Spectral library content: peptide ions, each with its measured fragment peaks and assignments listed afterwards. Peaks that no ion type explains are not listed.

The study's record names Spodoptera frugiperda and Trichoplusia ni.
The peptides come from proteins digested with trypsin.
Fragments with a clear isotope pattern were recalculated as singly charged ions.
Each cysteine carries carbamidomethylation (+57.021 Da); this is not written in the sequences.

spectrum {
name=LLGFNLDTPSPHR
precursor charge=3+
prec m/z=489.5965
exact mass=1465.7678
# M/Z  Relative [%]  label
110.072  3  imm H
120.081  37  imm F
157.097  7  int(PS-CO)
171.113  3  int(LG)
175.119  33  y1
177.102  36  int(GF-CO)
185.092  6  int(PS)
199.109  2  int(TP)
199.181  73  a2
200.139  17  int(NL-CO)
201.123  4  int(LD-CO)
205.097  19  int(GF)
205.119  5  y3²⁺
217.082  3  int(DT)
227.175  18  b2
228.134  12  int(NL)
229.119  3  int(LD)
235.119  6  int(PH)
262.118  9  int(FN)
284.197  7  b3
295.152  3  y2-NH3
312.179  6  y2
319.141  24  int(GFN)
343.161  5  int(NLD)
392.205  9  y3-NH3
409.231  36  y3
432.223  7  int(LGFN)
496.259  18  y4
528.286  3  b5-NH3
545.310  5  b5
575.306  6  y5-H2O
576.291  5  y5-NH3
593.315  100  y5
676.352  5  y6-H2O
694.362  54  y6
791.377  17  y7-H2O
809.389  42  y7
904.461  4  y8-H2O
922.473  13  y8
1018.497  5  y9-H2O
1036.518  9  y9
}
Est. probability: 0.99

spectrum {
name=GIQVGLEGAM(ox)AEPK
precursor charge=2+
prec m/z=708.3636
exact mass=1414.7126
# M/Z  Relative [%]  label
129.102  18  y1-H2O
130.086  6  y1-NH3
143.118  87  a2
147.113  14  y1
171.113  62  b2
200.139  28  int(QV-CO)
226.155  11  y2-H2O
228.134  16  int(QV)
244.166  62  y2
271.176  7  a3
285.155  6  int(QVG)
299.172  100  b3
355.197  19  y3-H2O
381.213  8  b4-NH3
398.241  6  b4
437.252  7  b5-H2O
444.245  12  y4
527.283  10  y5-CH4SO
550.335  16  b6-H2O
591.279  7  y5
655.342  21  y7-CH4SO
719.339  22  y7
784.382  20  y8-CH4SO
848.382  25  y8
897.465  10  y9-CH4SO
954.489  48  y10-CH4SO
961.467  10  y9
1018.487  44  y10
1053.557  22  y11-CH4SO
1117.554  18  y11
1227.608  9  y12-H2O
}
Est. probability: 0.99

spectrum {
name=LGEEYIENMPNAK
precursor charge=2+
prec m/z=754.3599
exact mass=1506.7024
# M/Z  Relative [%]  label
129.102  8  y1-H2O
130.086  5  y1-NH3
136.076  22  imm Y
143.118  7  a2
147.113  10  y1
159.077  7  int(GE-CO)
169.061  5  int(GE-H2O)
171.113  31  b2
186.087  6  int(NA)
187.071  28  int(GE)
212.103  15  int(PN)
218.150  11  y2
231.098  3  int(EE-CO)
241.082  7  int(EE-H2O)
243.134  4  int(IE)
244.093  4  int(EN)
249.160  9  int(YI-CO)
259.092  16  int(EE)
265.117  5  int(EY-CO)
277.154  6  int(YI)
283.140  15  int(PNA)
293.113  10  int(EY)
300.154  23  b3
315.167  5  y3-NH3
316.114  25  int(GEE)
332.192  7  y3
357.177  7  int(IEN)
404.145  4  int(EEY-H2O)
411.236  4  y4-H2O
412.220  14  y4-NH3
422.155  4  int(EEY)
429.198  7  b4
429.246  100  y4
479.178  5  int(GEEY)
560.286  15  y5
564.266  5  a5
592.263  4  b5
657.298  3  y6-NH3
674.329  16  y6
785.355  10  y7-H2O
803.370  31  y7
916.454  25  y8
1079.518  15  y9
1190.544  4  y10-H2O
1208.563  6  y10
}
Est. probability: 0.99

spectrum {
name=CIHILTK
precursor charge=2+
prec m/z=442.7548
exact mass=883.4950
# M/Z  Relative [%]  label
110.072  100  imm H
129.103  74  y1-H2O
130.087  50  y1-NH3
133.043  15  a1
147.113  51  y1
215.139  6  int(LT)
223.156  23  int(IH-CO)
230.150  8  y2-H2O
246.127  67  a2
248.161  24  y2
251.151  30  int(IH)
361.245  17  y3
364.235  12  int(IHI)
393.171  7  b3-H2O
411.181  48  b3
474.329  8  y4
496.271  5  a4
524.266  18  b4
611.388  26  y5
637.350  6  b5
}
Est. probability: 0.98